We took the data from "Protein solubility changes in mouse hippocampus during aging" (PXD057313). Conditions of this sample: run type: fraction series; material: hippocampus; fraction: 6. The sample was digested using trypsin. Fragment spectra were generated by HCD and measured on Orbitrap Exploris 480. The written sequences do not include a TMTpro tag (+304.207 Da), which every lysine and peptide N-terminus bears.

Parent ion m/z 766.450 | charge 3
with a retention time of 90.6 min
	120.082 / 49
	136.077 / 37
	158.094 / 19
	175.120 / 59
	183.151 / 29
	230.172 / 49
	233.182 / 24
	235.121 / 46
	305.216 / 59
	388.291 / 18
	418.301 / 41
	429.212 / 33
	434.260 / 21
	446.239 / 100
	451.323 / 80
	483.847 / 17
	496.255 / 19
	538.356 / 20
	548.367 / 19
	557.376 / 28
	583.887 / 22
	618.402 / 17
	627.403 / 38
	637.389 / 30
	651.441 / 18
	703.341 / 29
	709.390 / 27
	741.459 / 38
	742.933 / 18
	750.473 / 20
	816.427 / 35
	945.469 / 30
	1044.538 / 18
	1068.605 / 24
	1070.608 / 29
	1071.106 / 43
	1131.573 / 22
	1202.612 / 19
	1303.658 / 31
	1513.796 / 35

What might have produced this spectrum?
{"LRPIPITASVEIQEPSSR": "99%"}

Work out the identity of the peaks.
y(1)-NH3 158.094; y(1) 175.120; tag ion 305.216; b(1) 418.301; y(4)-NH3 429.212; y(4) 446.239; b(7)^2+ 548.367; b(2)-NH3 557.376; b(8)^2+ 583.887; b(9)-H2O^2+ 618.402; b(9)^2+ 627.403; y(6) 703.341; b(11)^2+ 741.459; y(7) 816.427; y(8) 945.469; y(9) 1044.538; y(10) 1131.573; y(11) 1202.612; y(12) 1303.658; y(14) 1513.796

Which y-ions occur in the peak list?
y1, y4, y6, y7, y8, y9, y10, y11, y12 and y14.

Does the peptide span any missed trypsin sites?
None present.

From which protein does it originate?
Integrin alpha-6 (Itga6, Q61739), residues 577 to 594; it is shared, with other genes numbering 1.